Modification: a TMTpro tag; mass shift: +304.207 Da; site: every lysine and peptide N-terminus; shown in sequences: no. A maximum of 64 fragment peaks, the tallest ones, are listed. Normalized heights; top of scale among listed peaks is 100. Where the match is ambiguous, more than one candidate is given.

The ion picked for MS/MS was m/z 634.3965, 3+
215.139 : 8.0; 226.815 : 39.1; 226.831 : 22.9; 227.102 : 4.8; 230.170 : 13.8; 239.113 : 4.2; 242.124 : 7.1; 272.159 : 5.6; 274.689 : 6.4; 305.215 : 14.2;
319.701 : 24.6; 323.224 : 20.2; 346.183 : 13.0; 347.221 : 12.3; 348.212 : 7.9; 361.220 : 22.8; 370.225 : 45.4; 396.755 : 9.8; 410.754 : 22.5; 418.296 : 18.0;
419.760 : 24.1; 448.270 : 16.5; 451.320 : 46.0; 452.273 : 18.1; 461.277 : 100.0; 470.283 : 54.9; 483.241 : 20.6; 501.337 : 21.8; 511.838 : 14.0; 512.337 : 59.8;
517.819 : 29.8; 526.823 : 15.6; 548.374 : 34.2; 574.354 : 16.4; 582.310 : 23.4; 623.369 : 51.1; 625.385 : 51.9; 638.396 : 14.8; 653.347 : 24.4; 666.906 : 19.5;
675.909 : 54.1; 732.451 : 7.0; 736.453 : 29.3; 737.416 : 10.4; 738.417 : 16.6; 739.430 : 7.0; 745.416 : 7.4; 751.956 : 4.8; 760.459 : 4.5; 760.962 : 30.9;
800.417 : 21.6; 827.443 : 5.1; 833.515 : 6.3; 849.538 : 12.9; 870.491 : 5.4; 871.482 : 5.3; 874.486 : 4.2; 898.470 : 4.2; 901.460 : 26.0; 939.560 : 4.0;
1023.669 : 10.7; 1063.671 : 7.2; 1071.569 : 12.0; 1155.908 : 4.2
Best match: PVHTVTLLLGDK
Posterior probability: 0.99
Modified residues: only the fixed ones
Theoretical neutral mass: 1900.1643 Da
Precursor error: +1.8 ppm
Intensity explained: 43%
Backbone bonds with an ion: 9 of 11
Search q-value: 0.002
Precursor neutral mass: 1900.168 Da
Order not fixed by the main ion series: P1-V2, G10-D11
Identified fragments:
215.139 int TL
239.113 int HT
305.215 cleaved tag
319.701 b3++
361.220 b4-H2O++
370.225 b4++
410.754 b5-H2O++
419.760 b5++
451.320 y1
461.277 b6-H2O++
470.283 b6++
501.337 b2
517.819 b7-H2O++
526.823 b7++
623.369 y3
638.396 b3
736.453 y4
849.538 y5
939.560 b6
1063.671 y7

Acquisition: The digest was prepared with trypsin. Note that the instrument was Orbitrap Fusion Lumos.